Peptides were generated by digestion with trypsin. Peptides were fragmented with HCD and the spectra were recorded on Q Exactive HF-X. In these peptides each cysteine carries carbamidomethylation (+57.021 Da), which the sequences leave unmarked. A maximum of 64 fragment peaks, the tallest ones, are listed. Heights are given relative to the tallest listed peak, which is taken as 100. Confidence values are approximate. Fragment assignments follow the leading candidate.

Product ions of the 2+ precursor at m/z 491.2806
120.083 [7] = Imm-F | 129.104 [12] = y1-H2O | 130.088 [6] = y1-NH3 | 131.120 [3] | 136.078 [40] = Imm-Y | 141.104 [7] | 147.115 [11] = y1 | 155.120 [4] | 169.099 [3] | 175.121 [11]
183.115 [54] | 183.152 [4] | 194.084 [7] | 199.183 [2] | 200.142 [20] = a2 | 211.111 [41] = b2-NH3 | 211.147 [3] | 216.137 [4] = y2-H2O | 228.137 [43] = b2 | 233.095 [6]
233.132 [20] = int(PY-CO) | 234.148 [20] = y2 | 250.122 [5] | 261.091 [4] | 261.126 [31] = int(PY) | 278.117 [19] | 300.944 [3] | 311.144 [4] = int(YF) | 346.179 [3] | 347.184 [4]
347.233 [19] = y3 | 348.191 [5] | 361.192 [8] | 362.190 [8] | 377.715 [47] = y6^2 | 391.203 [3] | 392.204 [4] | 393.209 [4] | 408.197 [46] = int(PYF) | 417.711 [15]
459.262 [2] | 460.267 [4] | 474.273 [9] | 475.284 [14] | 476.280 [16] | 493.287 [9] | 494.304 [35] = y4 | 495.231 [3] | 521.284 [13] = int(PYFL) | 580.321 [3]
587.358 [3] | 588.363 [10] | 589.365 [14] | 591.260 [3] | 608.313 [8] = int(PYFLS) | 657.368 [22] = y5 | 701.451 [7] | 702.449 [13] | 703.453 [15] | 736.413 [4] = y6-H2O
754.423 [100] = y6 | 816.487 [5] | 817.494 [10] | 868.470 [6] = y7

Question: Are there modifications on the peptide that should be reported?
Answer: No, none to report.

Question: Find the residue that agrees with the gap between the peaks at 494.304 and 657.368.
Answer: Gap of 163.064 observed, consistent with residue mass 163.063 for tyrosine (Y).

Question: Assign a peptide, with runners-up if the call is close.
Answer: LNPYFLSK
Est. probability: 0.99

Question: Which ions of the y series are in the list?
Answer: y1, y2, y3, y4, y5, y6 and y7.

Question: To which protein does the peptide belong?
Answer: Protein DltD (dltD, A0A7Z8CYP8, Carnobacterium divergens), residues 401 to 408.

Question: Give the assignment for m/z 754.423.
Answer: It is y6 at m/z 754.423: the last 6 residues (PYFLSK), charge 1+.